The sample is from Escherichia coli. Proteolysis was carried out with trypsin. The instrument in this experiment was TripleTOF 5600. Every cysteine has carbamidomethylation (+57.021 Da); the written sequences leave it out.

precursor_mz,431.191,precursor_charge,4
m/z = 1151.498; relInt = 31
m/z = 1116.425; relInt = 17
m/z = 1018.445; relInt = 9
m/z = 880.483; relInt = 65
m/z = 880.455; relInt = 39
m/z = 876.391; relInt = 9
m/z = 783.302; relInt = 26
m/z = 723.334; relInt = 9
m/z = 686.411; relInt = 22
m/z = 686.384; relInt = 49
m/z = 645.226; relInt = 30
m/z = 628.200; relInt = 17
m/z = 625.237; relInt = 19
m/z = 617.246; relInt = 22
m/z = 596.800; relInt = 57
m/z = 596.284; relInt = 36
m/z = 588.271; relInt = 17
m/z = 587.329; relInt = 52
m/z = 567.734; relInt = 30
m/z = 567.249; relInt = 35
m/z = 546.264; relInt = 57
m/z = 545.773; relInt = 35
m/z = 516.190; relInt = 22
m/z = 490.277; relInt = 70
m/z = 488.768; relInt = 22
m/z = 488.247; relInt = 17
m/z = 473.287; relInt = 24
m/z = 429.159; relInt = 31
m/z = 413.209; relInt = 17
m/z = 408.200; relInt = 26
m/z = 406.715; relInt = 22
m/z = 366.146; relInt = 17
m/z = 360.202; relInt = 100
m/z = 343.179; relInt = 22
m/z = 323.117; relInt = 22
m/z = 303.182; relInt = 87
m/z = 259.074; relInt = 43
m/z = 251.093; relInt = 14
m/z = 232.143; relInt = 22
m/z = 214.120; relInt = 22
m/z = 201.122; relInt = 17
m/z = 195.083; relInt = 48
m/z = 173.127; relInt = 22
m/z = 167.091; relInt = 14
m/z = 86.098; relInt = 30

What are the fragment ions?
86.098 = imm(L/I) | 214.120 = VN internal | 232.143 = y_2+ | 259.074 = b_2-NH3+ | 303.182 = y_3+ | 343.179 = y_4-NH3+ | 360.202 = y_4+ | 408.200 = GHVN internal | 429.159 = b_4-H2O+ | 473.287 = y_5+ | 490.277 = y_10++ | 516.190 = b_5-H3PO4+ | 587.329 = y_6+ | 625.237 = b_11++ | 645.226 = b_6-H3PO4+ | 686.411 = y_7+ | 880.483 = y_9+ | 1151.498 = b_11-H3PO4+

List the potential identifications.
QM(ox)GNS(ph)EVGHVNLGAGR
Certainty: very strong, 99%
Could also be: n/a